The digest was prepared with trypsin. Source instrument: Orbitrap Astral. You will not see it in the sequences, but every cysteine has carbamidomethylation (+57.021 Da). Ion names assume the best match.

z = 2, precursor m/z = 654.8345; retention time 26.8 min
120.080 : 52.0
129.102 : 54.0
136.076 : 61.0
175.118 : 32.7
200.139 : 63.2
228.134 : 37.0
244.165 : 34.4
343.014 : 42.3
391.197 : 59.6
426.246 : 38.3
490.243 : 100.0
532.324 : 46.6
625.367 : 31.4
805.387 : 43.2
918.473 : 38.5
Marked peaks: 490.24 (y4), 200.14 (a2), 136.08 (imm(Y)), 391.20 (b3), 805.39 (y7), 918.47 (y8), 426.25 (y4-CH4SO), 228.13 (b2), 175.12 (y1)
Peptide candidates:
1. NLYLSLDPAM[+15.9949]R (near certain)
PTMs: oxidation on M10
Formula: C57H93N15O18S
Theoretical neutral mass: 1307.6544 Da
Precursor error: +0.1 ppm
Explained intensity: 65%
Backbone bonds with an ion: 5 of 10
Precursor neutral mass: 1307.654 Da
Order not fixed by the main ion series: N1-L2, S5-D7, P8-M10